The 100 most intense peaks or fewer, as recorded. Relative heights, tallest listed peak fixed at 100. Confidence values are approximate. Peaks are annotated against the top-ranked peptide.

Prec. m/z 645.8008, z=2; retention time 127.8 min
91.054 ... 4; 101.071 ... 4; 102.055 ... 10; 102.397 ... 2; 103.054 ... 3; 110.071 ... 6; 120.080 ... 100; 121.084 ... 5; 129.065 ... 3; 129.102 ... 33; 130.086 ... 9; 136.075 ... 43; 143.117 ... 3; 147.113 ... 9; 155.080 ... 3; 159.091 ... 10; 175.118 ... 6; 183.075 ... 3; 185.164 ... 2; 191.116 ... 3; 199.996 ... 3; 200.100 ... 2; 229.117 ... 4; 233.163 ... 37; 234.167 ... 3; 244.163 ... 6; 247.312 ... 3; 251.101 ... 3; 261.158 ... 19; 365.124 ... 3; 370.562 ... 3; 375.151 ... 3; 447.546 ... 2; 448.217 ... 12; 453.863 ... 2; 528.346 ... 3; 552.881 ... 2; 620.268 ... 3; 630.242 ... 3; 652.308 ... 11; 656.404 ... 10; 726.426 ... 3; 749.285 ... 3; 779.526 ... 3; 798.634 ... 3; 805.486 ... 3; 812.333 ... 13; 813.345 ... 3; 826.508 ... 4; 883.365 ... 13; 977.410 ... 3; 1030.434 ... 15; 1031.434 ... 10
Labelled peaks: 147.113: y1 +K, 448.217: y3 +WD, 652.308: y5 +GF, 812.333: y6 +C(cam), 883.365: y7 +A, 1030.434: y8 +F, 261.158: b2 +FL, 129.102: y1-H2O, 130.086: y1-NH3, 233.163: a2, 365.124: internal C(cam)GF, 120.080: F immonium, 159.091: W immonium, 121.084: F immonium 13C, 234.167: a2 13C, 1031.434: y8 13C
Sequence: FLFAC(cam)GFWDK
Confidence: near certain
Modified residues: carbamidomethylation on C5
Elemental formula: C64H83N13O14S
Calculated monoisotopic mass: 1289.5903 Da
Precursor mass error: -2.5 ppm
Share of listed intensity explained: 64%
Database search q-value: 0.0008
Residues whose order the peaks leave open: F1-L2, G6-F7, W8-D9

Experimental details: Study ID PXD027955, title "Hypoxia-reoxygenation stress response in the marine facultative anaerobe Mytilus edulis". The sample is from Mytilus edulis. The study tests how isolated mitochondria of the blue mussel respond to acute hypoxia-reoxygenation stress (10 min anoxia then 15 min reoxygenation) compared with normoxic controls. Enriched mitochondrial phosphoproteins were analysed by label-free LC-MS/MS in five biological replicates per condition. Experimental condition: material: digestive gland mitochondria; extract: phosphoprotein enrichment; treatment: normoxic control. The protein sample was treated with trypsin for digestion. Data acquired on Q Exactive.